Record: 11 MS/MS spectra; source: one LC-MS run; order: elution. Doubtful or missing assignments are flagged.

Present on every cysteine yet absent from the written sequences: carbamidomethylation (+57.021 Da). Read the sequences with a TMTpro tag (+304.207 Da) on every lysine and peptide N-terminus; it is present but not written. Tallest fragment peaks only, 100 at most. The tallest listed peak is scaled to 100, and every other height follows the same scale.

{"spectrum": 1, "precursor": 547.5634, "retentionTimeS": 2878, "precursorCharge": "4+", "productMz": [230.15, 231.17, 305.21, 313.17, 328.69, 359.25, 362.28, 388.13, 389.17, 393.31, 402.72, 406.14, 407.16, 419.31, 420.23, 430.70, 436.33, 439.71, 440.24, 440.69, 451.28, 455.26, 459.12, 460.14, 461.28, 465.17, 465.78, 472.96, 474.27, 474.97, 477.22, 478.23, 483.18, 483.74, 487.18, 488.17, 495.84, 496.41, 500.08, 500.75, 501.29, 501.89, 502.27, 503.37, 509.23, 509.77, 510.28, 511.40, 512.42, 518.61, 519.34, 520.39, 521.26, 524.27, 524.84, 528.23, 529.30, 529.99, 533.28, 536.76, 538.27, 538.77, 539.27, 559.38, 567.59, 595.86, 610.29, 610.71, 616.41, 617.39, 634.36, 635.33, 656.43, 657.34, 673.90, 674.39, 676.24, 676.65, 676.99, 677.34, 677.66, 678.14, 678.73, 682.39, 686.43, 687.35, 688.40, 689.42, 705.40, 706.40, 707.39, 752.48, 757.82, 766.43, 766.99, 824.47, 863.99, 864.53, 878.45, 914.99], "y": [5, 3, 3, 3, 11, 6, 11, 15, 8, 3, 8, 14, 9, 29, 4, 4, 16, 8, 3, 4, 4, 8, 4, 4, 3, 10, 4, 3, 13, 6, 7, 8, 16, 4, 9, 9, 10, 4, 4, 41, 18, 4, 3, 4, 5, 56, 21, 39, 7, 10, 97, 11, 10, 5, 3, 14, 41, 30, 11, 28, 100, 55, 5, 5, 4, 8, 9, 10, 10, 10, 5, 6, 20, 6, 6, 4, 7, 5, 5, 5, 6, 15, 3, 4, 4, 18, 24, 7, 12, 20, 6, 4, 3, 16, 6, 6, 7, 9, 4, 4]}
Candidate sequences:
#1 RPAPRPPEGTPAPAELAR (weak)
Peak annotations: y6²⁺ 328.69; y3 359.25; b12³⁺ 511.40; b7²⁺ 538.77; y5 559.38; y6 656.43; y6 M+1 657.34; b12²⁺ 766.43; y8 824.47

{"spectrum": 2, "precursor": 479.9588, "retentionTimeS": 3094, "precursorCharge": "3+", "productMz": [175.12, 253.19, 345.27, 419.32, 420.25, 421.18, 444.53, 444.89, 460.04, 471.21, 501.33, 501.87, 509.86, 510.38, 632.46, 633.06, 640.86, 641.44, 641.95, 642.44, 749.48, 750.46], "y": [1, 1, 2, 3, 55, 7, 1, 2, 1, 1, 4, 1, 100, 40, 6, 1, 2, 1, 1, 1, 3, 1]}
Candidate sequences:
#1 DIRPLINHR (very weak)
Peak annotations: b3²⁺ 345.27; b1 420.25; b1 M+1 421.18; y8²⁺ 509.86; b8²⁺ 632.46; y6 749.48; y6 M+1 750.46

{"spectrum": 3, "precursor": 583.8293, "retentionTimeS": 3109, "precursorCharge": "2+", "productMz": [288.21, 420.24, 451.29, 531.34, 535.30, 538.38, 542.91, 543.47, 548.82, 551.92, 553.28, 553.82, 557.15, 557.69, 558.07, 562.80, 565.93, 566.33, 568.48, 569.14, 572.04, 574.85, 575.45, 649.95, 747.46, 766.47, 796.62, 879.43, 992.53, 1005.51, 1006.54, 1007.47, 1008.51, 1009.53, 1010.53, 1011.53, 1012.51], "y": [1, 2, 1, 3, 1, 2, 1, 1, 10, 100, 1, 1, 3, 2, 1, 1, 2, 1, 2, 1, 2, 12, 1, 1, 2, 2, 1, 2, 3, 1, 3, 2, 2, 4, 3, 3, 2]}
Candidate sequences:
#1 M(ox)NEALLR (weak)
Peak annotations: p-H2O²⁺ 574.85; b4 766.47; b6 992.53

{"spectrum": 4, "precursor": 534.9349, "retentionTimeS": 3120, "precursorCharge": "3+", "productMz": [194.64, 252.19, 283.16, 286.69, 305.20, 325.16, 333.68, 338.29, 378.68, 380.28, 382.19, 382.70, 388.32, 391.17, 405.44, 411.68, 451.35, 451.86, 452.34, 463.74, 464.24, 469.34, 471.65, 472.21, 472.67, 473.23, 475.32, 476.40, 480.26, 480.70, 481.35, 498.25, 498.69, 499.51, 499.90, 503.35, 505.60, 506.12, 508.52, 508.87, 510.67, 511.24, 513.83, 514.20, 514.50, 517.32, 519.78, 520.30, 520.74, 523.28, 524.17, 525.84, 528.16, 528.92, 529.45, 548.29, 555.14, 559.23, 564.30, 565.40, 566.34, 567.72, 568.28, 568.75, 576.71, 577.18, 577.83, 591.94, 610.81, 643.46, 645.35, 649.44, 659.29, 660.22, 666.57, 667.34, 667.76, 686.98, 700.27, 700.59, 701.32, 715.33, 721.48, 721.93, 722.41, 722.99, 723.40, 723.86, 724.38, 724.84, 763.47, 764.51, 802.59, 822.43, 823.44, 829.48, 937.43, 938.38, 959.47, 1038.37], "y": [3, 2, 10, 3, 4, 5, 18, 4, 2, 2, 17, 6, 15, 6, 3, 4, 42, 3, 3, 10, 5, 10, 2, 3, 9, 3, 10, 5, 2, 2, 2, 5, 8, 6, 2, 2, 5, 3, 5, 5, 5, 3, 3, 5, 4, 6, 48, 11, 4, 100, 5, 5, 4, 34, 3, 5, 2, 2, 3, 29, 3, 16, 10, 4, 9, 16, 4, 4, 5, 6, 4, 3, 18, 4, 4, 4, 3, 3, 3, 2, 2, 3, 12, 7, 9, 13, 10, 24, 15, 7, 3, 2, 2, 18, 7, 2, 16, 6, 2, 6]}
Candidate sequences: unidentified

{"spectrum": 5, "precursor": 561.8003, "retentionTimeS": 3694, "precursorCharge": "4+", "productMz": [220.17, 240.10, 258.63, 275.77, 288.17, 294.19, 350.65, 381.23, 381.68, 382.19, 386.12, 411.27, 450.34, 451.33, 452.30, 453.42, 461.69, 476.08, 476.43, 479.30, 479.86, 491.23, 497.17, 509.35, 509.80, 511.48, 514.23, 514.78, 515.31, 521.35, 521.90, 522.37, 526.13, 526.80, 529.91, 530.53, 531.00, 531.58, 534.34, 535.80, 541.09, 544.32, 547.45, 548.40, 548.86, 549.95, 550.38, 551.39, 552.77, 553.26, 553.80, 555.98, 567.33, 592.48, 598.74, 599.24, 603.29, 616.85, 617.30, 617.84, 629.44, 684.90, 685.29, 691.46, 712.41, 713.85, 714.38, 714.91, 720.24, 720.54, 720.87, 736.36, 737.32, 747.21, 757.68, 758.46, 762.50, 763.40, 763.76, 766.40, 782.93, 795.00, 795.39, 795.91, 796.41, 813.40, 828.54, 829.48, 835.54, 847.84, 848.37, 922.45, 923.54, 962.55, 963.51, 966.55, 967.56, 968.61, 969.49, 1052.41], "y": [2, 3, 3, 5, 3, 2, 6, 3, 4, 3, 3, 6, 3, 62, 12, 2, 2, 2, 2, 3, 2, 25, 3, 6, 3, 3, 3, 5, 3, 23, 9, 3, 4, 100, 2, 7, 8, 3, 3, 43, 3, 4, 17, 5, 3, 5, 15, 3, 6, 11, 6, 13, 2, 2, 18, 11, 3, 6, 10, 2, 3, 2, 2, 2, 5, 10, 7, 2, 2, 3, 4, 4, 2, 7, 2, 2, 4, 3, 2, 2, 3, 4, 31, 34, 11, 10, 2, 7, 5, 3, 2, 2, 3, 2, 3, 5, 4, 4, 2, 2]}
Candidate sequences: unassigned

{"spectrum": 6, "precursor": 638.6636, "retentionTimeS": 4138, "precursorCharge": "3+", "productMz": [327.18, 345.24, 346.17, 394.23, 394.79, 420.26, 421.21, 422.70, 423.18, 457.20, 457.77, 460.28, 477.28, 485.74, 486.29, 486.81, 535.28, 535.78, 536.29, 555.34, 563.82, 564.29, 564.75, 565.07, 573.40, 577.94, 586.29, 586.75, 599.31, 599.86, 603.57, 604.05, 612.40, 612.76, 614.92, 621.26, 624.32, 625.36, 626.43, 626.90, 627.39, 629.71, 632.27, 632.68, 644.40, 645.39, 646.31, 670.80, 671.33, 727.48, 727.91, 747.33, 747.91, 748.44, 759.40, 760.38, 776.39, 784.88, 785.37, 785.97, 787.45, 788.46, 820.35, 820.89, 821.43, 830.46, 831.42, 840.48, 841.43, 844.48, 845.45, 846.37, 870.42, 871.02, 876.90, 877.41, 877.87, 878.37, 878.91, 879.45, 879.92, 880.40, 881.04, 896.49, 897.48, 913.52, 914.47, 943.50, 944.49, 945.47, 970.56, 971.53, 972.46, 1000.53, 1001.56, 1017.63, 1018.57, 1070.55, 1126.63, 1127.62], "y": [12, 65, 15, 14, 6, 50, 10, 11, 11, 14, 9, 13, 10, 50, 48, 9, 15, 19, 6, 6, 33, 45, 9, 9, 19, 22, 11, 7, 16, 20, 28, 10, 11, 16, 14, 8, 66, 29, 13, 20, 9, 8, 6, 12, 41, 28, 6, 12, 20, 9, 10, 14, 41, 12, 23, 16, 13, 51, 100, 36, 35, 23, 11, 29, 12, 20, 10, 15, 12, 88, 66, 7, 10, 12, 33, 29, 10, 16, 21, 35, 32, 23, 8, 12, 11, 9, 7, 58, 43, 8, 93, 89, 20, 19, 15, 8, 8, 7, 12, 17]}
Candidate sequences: none found

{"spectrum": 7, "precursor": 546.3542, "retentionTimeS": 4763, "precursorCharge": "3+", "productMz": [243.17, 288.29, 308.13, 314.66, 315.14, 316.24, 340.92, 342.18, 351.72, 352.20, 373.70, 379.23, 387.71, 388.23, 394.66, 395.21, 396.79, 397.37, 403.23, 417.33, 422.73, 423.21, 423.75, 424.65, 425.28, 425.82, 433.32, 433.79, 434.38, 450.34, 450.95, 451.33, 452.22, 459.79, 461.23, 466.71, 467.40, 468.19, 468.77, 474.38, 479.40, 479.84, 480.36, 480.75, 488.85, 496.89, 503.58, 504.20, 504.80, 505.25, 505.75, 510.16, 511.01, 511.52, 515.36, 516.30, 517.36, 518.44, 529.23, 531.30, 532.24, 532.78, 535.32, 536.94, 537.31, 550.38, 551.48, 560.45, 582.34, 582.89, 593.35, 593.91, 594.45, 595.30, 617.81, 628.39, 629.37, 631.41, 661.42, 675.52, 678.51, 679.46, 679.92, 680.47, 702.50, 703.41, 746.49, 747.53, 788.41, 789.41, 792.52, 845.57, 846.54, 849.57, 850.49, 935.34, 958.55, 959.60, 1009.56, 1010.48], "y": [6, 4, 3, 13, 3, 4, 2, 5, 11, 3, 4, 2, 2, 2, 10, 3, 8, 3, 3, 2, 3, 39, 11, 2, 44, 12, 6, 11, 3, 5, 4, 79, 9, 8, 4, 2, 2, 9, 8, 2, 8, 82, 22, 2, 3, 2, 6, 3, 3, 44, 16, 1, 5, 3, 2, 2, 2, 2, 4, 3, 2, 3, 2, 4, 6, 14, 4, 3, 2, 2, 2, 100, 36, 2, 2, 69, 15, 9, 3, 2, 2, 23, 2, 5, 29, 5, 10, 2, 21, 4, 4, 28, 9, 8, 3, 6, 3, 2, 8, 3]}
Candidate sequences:
#1 IVTGAVIEVK (strong)
Calculated monoisotopic mass: 1636.0420 Da
Backbone bonds with an ion: 6 of 9
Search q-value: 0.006
Peak annotations: y4²⁺ 396.79; b6²⁺ 423.21; y1-H2O 433.32; y1 451.33; y1 M+1 452.22; b7²⁺ 479.84; y2 550.38; y2 M+1 551.48; b9²⁺ 593.91; y3-H2O 661.42; b4 675.52; y3 679.46; b5 746.49; b5 M+1 747.53; y4 792.52; b6 845.57; b6 M+1 846.54; b7 958.55; b7 M+1 959.60

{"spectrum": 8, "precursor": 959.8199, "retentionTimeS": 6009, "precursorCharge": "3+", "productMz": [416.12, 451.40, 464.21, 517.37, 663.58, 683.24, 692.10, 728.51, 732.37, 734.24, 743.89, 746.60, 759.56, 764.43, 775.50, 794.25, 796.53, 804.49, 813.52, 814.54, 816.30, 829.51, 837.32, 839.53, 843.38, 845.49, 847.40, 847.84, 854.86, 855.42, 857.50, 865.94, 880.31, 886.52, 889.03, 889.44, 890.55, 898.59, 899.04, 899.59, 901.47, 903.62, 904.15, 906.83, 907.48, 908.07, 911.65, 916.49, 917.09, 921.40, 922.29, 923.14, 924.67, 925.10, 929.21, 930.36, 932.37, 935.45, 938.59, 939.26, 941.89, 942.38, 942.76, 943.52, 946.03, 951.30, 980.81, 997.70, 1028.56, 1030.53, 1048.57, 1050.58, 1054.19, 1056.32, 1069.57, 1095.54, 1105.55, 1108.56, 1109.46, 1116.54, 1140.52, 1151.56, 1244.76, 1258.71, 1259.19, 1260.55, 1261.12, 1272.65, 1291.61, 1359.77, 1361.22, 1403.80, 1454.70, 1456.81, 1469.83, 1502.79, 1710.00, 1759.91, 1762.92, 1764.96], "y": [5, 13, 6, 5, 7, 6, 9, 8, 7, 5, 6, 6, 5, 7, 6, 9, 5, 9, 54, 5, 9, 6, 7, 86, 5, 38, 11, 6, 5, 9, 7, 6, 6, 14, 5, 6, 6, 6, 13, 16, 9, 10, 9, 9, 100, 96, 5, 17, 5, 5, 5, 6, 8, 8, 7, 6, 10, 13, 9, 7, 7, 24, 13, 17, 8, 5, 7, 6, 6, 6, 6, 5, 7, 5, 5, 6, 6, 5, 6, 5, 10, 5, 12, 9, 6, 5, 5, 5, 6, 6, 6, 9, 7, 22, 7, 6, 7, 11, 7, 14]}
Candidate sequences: no peptide assigned

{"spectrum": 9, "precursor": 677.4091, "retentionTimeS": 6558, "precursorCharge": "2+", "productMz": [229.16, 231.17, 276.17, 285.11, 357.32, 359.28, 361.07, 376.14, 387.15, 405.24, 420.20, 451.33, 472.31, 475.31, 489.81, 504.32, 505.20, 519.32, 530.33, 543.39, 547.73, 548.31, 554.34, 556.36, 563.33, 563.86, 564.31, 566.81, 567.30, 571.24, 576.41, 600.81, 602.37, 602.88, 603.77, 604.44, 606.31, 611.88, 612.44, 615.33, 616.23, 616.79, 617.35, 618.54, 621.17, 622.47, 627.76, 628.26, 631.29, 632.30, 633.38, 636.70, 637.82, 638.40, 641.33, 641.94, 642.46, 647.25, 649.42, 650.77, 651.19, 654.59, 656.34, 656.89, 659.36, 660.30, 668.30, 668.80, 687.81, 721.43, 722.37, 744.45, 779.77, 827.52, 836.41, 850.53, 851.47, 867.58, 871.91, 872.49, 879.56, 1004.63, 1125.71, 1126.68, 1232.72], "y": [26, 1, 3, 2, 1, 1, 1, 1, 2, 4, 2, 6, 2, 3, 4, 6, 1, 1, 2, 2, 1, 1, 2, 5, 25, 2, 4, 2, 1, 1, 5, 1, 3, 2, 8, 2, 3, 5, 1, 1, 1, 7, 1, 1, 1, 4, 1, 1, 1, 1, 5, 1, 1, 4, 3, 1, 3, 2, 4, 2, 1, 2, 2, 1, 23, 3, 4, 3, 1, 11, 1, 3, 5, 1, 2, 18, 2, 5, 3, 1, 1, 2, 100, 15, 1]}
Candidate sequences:
#1 AGAENRK (very weak)
Peak annotations: a2 405.24; y1 451.33; y6²⁺ 489.81; b3 504.32; b3 M+1 505.20; b4 633.38; y3 721.43; y3 M+1 722.37; y4 850.53; y4 M+1 851.47

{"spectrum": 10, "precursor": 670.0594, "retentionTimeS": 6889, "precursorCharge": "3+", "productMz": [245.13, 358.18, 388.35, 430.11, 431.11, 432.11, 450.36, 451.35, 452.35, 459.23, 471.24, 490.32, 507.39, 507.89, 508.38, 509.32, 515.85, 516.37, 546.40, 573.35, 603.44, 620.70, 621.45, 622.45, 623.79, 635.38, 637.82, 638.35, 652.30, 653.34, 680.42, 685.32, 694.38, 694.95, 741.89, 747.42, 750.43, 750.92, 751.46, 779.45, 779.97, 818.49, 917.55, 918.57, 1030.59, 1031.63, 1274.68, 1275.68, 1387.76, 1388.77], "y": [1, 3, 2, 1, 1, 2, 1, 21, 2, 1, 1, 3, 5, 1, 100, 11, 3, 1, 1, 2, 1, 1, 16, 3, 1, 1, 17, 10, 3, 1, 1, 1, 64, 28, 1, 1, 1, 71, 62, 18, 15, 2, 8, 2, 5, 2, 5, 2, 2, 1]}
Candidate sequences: no peptide assigned

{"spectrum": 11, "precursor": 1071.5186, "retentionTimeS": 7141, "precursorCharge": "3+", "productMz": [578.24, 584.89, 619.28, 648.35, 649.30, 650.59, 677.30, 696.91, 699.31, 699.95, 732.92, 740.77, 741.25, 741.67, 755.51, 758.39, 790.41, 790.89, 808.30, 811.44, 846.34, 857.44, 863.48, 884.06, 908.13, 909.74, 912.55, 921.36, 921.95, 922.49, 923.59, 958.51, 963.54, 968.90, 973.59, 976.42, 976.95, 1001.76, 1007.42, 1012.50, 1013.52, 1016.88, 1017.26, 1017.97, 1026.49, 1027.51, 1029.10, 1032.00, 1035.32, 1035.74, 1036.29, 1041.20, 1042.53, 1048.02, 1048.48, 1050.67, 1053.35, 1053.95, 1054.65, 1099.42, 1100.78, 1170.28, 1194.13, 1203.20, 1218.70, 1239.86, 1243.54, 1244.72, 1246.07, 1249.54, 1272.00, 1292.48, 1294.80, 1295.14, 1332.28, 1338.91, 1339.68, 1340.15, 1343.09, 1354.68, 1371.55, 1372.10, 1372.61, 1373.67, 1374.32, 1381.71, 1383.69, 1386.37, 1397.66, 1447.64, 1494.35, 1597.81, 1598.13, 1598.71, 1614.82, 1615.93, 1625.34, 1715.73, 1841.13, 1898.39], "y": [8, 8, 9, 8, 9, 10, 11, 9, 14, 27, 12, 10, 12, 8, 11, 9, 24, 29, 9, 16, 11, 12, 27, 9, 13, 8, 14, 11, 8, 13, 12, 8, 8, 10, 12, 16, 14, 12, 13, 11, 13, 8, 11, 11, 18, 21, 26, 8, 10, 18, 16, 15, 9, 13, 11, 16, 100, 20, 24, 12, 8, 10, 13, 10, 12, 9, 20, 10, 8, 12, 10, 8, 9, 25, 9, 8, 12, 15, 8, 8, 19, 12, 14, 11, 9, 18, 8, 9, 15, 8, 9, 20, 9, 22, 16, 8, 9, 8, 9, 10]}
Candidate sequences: unassigned

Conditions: Taxon: Streptomyces formicae. Sample conditions: material: whole-cell biomass; medium: SFM agar; time: 5 days growth. Enzyme: trypsin. Recorded with CID fragmentation (instrument: Orbitrap Eclipse). Low-resolution MS/MS; allow 0.5 m/z on fragment masses.